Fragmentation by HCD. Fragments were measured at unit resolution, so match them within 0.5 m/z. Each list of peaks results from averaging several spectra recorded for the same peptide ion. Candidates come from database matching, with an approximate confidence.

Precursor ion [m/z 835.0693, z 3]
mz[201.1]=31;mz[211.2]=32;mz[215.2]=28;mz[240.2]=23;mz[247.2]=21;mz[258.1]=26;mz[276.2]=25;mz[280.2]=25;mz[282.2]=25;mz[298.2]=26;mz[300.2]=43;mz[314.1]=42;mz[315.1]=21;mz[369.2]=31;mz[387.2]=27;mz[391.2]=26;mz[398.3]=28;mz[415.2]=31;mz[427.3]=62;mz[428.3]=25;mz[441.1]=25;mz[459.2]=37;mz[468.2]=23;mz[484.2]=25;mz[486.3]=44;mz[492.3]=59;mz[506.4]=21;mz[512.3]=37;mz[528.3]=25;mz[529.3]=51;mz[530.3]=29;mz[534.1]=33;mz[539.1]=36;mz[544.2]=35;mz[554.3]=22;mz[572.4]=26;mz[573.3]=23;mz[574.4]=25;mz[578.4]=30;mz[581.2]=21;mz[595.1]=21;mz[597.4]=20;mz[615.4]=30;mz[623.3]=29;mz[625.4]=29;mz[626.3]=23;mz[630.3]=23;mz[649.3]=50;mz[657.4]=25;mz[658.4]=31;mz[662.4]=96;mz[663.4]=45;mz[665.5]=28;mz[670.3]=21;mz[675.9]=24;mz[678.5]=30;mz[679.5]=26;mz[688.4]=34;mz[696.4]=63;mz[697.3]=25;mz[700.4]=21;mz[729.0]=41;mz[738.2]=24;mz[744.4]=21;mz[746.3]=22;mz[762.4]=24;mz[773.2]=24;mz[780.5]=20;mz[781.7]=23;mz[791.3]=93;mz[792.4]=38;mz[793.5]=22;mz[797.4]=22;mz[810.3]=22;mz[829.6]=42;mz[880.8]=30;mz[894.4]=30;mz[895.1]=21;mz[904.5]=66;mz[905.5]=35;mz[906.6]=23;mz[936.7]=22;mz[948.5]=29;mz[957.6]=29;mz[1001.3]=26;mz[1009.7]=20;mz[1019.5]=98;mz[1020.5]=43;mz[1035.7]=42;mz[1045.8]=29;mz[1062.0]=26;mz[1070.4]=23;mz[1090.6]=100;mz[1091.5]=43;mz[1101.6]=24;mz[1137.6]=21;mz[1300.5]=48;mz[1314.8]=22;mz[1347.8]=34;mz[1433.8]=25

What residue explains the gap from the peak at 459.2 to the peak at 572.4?
They sit 113.2 apart, and that matches leucine or isoleucine (L/I) (residue mass 113.1).

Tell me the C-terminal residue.
Lysine, symbol K.

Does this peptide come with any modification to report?
No, none to report.

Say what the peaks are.
y2 +EK 276.2, y3 +D 391.2, y4 +T 492.3, y6 +GL 662.4, y8 +IE 904.5, y9 +D 1019.5, y10 +A 1090.6, y13 +DDL 1433.8, b2 +TL 215.2, b4 +ED 459.2, b5 +L 572.4, b5-H2O 554.3, b6-H2O 625.4, a7 744.4, y7 or b15-H2O^2+ 791.3, b9 or y18-H2O^2+ 957.6, y6 isotope 663.4, y8 isotope 905.5, y9 isotope 1020.5, y10 isotope 1091.5

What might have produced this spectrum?
- TLEDLAEQGIDDLADIEGLTDEK | 0.99

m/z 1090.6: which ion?
m/z 1090.6 is labelled y10, which refers to the last 10 residues (ADIEGLTDEK), charge 1+.

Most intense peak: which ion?
At m/z 1090.6: y10, corresponding to the last 10 residues (ADIEGLTDEK), charge 1+.

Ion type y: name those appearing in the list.
y2, y3, y4, y6, y8, y9, y10 and y13.

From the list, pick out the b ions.
b2, b4 and b5.